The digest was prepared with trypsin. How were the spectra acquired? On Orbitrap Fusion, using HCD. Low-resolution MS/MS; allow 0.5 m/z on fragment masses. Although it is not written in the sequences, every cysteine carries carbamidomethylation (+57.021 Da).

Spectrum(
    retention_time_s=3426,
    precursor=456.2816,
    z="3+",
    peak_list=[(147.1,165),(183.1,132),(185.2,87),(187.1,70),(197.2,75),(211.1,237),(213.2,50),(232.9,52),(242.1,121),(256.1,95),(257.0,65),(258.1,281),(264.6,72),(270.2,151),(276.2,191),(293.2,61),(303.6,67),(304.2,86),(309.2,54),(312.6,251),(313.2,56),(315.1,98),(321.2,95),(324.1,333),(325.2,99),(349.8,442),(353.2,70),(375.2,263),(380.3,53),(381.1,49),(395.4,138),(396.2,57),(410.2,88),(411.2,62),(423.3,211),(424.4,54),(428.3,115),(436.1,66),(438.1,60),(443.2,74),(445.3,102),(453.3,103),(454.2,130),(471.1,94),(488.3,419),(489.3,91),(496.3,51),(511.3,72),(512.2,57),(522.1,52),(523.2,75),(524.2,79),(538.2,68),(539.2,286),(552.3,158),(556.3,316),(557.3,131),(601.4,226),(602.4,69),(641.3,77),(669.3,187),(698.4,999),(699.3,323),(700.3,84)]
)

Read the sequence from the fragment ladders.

The precursor appears at m/z 456.2816 with charge 3+; its neutral mass is 1365.823 Da.

y ions: C-terminus first, starting mass water plus a proton (19.018):
y1 147.1: +128.1 = K/Q
y2 276.2: +129.1 = E
y3 375.2: +99.0 = V
y4 488.3: +113.1 = L/I
y5 601.4: +113.1 = L/I
y6 698.4: +97.0 = P
Last y ion to MH+: 668.4 = unidentified residues

Take a proton (1.007) as the start and read the b series from the N-terminus:
b2 242.1: +241.1 = a gap that may be K/Q + L/I (this step gives no order)
b 428.3: +186.2 = a gap that may be W, or A + D, or E + G, or S + V (this step gives no order)
b 556.3: +128.0 = K/Q
b 669.3: +113.0 = L/I

Reading, N- to C-terminus: (241.1 Da)(186.2 Da)(K/Q)LPLLVE(K/Q) (unresolved stretches are given as masses). L = Leu or Ile.

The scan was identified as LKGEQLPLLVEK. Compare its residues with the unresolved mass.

241.1: LK, 241.179 by calculation
186.2: GE, 186.064 by calculation
The whole peptide comes to 1365.823 Da, against 1365.823 measured.

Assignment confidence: very strong, 99%
Peaks accounted for: y1 147.1 | b2 242.1 | y2-H2O 258.1 | y2 276.2 | y6 2+ 349.8 | y3 375.2 | b4-H2O 410.2 | b4 428.3 | y4 488.3 | y4 13C 489.3 | b5-H2O 538.2 | b5-NH3 539.2 | b5 556.3 | b5 13C 557.3 | y5 601.4 | y5 13C 602.4 | b6 669.3 | y6 698.4 | y6 13C 699.3